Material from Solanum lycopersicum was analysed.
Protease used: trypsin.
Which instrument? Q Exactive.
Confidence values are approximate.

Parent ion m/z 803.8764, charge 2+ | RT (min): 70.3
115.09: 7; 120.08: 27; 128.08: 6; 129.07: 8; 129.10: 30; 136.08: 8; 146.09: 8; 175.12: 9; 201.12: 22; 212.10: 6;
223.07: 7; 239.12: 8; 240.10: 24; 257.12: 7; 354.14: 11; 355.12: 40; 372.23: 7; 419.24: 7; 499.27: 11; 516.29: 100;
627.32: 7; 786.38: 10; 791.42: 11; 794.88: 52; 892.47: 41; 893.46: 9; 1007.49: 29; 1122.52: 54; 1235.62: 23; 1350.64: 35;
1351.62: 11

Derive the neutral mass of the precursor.
1605.738 Da; that is (m/z − 1.00728) times 2.

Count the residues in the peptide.
Peptide length = 13 residues.

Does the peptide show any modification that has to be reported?
No.

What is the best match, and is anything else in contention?
QQDLDDTFQPPFR - 0.99

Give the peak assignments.
120.08 imm(F)
175.12 y1+
239.12 b2-H2O+
240.10 b2-NH3+
257.12 b2+
354.14 b3-H2O+
355.12 b3-NH3+
419.24 y3+
499.27 y4-NH3+
516.29 y4+
627.32 y5-NH3+
791.42 y6+
794.88 precursor-H2O++
892.47 y7+
1007.49 y8+
1122.52 y9+
1350.64 y11+